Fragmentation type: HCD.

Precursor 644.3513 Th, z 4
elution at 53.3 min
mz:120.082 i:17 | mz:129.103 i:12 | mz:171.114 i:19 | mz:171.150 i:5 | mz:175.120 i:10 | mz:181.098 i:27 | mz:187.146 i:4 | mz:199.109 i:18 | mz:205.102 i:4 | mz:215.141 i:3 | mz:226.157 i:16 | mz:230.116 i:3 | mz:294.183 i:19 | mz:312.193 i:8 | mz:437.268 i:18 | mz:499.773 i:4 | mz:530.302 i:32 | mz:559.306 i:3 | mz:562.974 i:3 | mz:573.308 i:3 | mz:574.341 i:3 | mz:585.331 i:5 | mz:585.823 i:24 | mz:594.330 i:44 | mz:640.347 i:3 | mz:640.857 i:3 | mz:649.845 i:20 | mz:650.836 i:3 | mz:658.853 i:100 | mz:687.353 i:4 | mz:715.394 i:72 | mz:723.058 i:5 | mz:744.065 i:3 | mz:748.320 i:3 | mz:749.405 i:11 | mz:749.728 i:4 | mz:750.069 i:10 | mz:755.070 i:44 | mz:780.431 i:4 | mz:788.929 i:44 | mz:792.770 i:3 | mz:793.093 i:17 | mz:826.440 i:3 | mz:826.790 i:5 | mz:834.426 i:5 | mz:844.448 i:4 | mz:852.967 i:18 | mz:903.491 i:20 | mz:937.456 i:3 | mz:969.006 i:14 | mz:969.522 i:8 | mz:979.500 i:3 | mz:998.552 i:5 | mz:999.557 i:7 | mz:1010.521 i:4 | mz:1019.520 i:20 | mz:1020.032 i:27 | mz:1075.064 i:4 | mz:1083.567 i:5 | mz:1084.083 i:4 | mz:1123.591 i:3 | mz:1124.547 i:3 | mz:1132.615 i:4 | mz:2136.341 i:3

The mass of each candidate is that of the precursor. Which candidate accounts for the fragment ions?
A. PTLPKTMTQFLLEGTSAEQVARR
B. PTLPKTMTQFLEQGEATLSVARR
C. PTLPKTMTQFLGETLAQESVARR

PTLPKTMTQFLEQGEATLSVARR, listed as B. The number of matched b and y ions is 17 for A, 20 for B and 17 for C.

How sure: 0.99
Peak assignments: y1+ 175.120 | y8++ 437.268 | y10++ 530.302 | y11++ 594.330 | y12++ 658.853 | y13++ 715.394 | y14++ 788.929 | y15++ 852.967 | y16++ 903.491 | y17++ 969.006 | y18++ 1019.520 | y19++ 1083.567 | y20+++ 755.070 | y21+++ 792.770 | y22+++ 826.440 | b2+ 199.109 | b3+ 312.193 | b9+ 998.552 | b9++ 499.773 | b10++ 573.308 | y11-H2O++ 585.331 | y11-NH3++ 585.823 | y12-H2O++ 649.845 | y15-NH3++ 844.448 | y18-H2O++ 1010.521 | y19-NH3++ 1075.064 | y20-NH3++ 1123.591 | b2-H2O+ 181.098 | b3-H2O+ 294.183 | b13-H2O++ 749.405 | a2+ 171.114 | internal TL-CO 187.146 | internal TL 215.141 | internal PK 226.157 | internal TQ 230.116 | internal PKTMTQ 687.353 | immonium F 120.082